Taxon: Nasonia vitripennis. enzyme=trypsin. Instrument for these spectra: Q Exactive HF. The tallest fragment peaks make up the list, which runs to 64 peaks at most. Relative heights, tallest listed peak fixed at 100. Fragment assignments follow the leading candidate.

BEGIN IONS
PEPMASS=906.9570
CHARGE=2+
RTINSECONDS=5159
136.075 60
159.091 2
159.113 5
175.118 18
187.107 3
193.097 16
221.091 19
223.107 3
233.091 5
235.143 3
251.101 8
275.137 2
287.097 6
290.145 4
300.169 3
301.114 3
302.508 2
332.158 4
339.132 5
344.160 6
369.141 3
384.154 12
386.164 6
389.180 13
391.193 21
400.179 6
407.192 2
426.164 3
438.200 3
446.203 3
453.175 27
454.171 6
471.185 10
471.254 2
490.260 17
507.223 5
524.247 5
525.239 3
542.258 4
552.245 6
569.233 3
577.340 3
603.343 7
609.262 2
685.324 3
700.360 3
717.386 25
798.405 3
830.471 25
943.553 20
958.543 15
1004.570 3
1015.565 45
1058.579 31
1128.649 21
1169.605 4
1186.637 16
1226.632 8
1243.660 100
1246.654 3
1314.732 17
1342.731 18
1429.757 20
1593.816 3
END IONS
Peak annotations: 175.118: y1 | 290.145: y2 | 391.193: y3 | 490.260: y4 | 603.343: y5 | 717.386: y6 | 830.471: y7 | 943.553: y8 | 1058.579: y9 | 1186.637: y10 | 1243.660: y11 | 1342.731: y12 | 1429.757: y13 | 221.091: b2 | 384.154: b3 | 471.185: b4 | 700.360: y6-NH3 | 1169.605: y10-NH3 | 1226.632: y11-NH3 | 453.175: b4-H2O | 552.245: b5-H2O | 609.262: b6-H2O | 193.097: a2 | 159.113: int(SV-CO) | 187.107: int(SV) | 223.107: int(YS-CO) | 233.091: int(YS-H2O) | 251.101: int(YS) | 301.114: int(GQD) | 400.179: int(VGQD) | 407.192: int(YSVG) | 136.075: immonium Y
Putative peptide: GYYSVGQDIINLVTDR
Chance of being right: 99%
Calculated monoisotopic mass: 1811.9054 Da; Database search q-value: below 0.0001; Observed mass: 1811.899 Da; Stretches of unproven order: G1-Y2